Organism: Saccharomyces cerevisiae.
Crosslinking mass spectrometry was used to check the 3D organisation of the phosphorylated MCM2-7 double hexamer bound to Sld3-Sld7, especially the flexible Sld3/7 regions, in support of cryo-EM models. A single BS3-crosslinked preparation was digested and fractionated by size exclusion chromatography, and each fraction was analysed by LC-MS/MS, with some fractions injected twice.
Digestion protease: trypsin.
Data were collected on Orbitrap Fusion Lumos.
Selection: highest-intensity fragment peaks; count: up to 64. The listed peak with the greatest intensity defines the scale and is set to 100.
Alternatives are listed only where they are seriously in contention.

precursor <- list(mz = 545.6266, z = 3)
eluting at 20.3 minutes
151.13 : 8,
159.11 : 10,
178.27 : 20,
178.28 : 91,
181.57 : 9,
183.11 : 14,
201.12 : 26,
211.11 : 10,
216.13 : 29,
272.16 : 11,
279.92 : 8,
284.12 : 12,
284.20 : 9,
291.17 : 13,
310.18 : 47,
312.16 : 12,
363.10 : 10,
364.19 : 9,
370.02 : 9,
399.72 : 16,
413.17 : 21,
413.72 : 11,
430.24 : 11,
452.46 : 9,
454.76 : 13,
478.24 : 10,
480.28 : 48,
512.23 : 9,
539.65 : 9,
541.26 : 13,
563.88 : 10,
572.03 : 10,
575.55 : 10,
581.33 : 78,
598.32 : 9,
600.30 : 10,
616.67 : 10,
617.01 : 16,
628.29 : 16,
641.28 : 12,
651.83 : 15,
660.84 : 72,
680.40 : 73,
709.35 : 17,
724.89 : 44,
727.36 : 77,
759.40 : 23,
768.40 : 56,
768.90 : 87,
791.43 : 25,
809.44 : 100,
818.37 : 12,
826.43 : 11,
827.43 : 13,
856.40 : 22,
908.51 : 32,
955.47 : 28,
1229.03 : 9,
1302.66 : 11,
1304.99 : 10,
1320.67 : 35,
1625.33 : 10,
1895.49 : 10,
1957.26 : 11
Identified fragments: 159.11 (a2) | 183.11 (int. VT-H2O) | 201.12 (int. VT) | 216.13 (int. SK) | 272.16 (int. TGI) | 284.12 (int. PGE) | 291.17 (y5^2+) | 310.18 (y2) | 364.19 (b7^2+) | 413.17 (int. PGEE) | 413.72 (b8^2+) | 454.76 (y8^2+) | 478.24 (b9^2+) | 480.28 (y4) | 512.23 (int. PGEEV) | 581.33 (y5) | 598.32 (b6) | 641.28 (int. PGEEVE) | 651.83 (y12-H2O^2+) | 660.84 (y12^2+) | 680.40 (y6) | 709.35 (b7-H2O) | 724.89 (y13^2+) | 727.36 (b7) | 759.40 (y14-H2O^2+) | 768.40 (y14^2+) | 768.90 (y14^2+ isotope) | 791.43 (y7-H2O) | 809.44 (y7) | 826.43 (b8) | 908.51 (y8) | 955.47 (b9) | 1302.66 (y12-H2O) | 1320.67 (y12)
Best match: VSKPGEEVEVTGIYK
Confidence in the match: 99%
Not ruled out: -
Backbone bonds with an ion: 10 of 14 | Source protein: DNA replication licensing factor MCM2 (MCM2, P29469) | Position in protein: 417-431 | Residues whose order the peaks leave open: P4-E6, G12-I13, Y14-K15